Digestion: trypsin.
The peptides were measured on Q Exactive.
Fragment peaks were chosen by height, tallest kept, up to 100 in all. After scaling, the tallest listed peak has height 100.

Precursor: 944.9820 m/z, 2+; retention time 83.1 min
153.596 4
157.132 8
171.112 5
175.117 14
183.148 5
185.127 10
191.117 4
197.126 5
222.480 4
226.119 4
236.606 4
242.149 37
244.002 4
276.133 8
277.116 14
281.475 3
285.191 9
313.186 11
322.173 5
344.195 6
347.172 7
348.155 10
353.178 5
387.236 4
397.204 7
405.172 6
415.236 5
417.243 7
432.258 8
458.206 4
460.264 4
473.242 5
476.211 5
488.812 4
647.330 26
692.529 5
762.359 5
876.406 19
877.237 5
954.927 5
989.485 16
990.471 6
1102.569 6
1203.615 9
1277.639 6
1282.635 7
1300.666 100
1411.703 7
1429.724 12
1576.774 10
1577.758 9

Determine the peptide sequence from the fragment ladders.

Precursor record: m/z 944.9820 | charge 2+ | neutral mass 1887.949 Da.

The y ladder begins at 19.018 (water plus a proton) and is read from the C-terminus:
y1 175.117: +156.099 = R
y3 417.243: +242.126 = possibly E + L/I, or K + N (order not shown)
y5 647.330: +230.087 = possibly E + T (order not shown)
y6 762.359: +115.029 = D
y7 876.406: +114.047 = N
y8 989.485: +113.079 = L/I
y9 1102.569: +113.084 = L/I
y10 1203.615: +101.046 = T
y11 1300.666: +97.051 = P
y12 1429.724: +129.058 = E
y13 1576.774: +147.050 = F
MH+ minus the last y ion: 312.18 = possibly R + R

b series, read from the N-terminus, starting from a proton (1.007):
b2 185.127: +184.120 = possibly A + L/I (order not shown)
b3 242.149: +57.022 = G
b4 313.186: +71.037 = A

Sequence with mass gaps: (184.120 Da)GAFEPTLLND(230.087 Da)(242.126 Da)R. L is written for L/I.

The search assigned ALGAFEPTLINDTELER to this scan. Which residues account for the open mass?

Gap 184.120 -> AL (184.121)
Gap 230.087 -> TE (230.090)
Gap 242.126 -> LE (242.127)
The whole peptide comes to 1887.958 Da, against 1887.949 measured.

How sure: high, 99%
Peak labels: a2 157.13; internal LG 171.11; y1 175.12; b2 185.13; b3 242.15; internal GAF 276.13; internal FE 277.12; a4 285.19; b4 313.19; internal AFE 348.16; internal GAFE 405.17; y3 417.24; y5 647.33; y6 762.36; y7 876.41; y8 989.49; y9 1102.57; y10 1203.62; y11 1300.67; y12-H2O 1411.70; y12 1429.72; y13 1576.77